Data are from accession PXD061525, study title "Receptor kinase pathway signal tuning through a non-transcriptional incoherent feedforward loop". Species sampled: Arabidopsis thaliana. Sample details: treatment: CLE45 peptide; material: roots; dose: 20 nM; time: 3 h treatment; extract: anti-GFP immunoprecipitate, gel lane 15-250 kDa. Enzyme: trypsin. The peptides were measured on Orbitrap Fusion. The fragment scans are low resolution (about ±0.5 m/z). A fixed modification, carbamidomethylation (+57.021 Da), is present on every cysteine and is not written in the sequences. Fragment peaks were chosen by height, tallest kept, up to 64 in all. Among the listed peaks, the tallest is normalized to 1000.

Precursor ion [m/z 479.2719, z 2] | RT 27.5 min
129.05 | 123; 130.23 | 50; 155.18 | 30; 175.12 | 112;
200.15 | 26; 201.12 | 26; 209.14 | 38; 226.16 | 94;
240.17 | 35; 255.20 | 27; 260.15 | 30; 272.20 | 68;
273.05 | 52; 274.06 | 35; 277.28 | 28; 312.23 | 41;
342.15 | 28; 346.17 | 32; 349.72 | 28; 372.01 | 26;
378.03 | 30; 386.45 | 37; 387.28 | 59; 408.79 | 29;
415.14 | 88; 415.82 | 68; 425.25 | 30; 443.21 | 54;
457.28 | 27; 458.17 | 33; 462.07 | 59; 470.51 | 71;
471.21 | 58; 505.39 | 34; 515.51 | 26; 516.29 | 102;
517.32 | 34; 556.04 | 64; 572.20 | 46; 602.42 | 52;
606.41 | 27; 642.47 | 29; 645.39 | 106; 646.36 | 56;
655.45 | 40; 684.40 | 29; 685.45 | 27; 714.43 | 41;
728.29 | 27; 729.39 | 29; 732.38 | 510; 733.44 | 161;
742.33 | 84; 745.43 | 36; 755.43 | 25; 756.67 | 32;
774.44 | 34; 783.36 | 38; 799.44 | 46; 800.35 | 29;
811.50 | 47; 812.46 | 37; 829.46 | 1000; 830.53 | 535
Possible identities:
1. KPSEELVR | 99%
PTMs: none; Elemental formula: C41H72N12O14; Calculated monoisotopic mass: 956.5291 Da; Share of listed intensity explained: 62%; Bond coverage: 7 of 7; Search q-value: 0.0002; Order not shown by the fragments: none
Ion assignments: 175.12 -> y1, 209.14 -> b2-17, 226.16 -> b2, 387.28 -> y3, 415.14 -> y7^2+, 425.25 -> b4-17, 516.29 -> y4, 517.32 -> y4 13C, 645.39 -> y5, 646.36 -> y5 13C, 684.40 -> b6, 714.43 -> y6-18, 732.38 -> y6, 733.44 -> y6 13C, 783.36 -> b7, 811.50 -> y7-18, 829.46 -> y7, 830.53 -> y7 13C